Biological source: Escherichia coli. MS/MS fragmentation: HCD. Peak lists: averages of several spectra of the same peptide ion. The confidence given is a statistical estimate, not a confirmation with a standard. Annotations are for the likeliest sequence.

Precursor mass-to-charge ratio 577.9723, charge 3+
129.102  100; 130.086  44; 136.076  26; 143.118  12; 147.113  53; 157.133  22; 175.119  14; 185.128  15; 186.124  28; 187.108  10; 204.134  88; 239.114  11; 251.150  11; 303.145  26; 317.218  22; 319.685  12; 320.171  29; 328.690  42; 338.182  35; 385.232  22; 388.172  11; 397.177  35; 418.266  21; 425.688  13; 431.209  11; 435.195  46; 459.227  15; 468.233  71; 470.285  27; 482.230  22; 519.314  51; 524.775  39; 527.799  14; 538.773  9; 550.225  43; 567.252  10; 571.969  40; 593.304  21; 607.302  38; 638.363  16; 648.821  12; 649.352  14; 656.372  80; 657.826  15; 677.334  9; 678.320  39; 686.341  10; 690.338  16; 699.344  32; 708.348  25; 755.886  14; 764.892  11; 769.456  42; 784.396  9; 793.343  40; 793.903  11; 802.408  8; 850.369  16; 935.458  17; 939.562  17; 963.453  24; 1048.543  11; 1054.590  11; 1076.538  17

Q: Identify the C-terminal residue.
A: K, lysine.

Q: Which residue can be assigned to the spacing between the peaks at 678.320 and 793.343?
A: Measured gap 115.023 versus residue mass 115.027: a match to asparagine (N) with deamidation.

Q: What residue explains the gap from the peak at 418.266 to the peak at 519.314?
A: The two peaks differ by 101.048; this matches threonine (T), residue mass 101.048.

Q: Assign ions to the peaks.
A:
147.11  y1
204.13  y2
317.22  y3
418.27  y4
519.31  y5
656.37  y6
328.69  y6++
769.46  y7
385.23  y7++
939.56  y9
470.29  y9++
1054.59  y10
527.80  y10++
649.35  y12++
320.17  b2
435.20  b3
550.23  b4
678.32  b5
793.34  b6
397.18  b6++
850.37  b7
425.69  b7++
963.45  b8
482.23  b8++
1076.54  b9
538.77  b9++
607.30  b10++
657.83  b11++
708.35  b12++
764.89  b13++
129.10  y1-H2O
130.09  y1-NH3
186.12  y2-H2O
187.11  y2-NH3
638.36  y6-H2O
319.69  y6-H2O++
303.15  b2-NH3
388.17  b6-H2O++
648.82  b11-H2O++
699.34  b12-H2O++
755.89  b13-H2O++
784.40  b14-H2O++
935.46  a8
1048.54  a9
571.97  prec-H2O+++
239.11  int HT
251.15  int IH
136.08  immonium Y

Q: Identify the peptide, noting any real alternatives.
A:
1. YRN[Deamidated]DKN[Deamidated]GIIHTTIGK (0.99)

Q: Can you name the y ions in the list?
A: y1, y2, y3, y4, y5, y6, y7, y9, y10 and y12.

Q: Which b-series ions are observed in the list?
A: b2, b3, b4, b5, b6, b7, b8, b9, b10, b11, b12 and b13.

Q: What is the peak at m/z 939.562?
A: m/z 939.562 is identified as y9, representing the last 9 residues (GIIHTTIGK), charge 1+.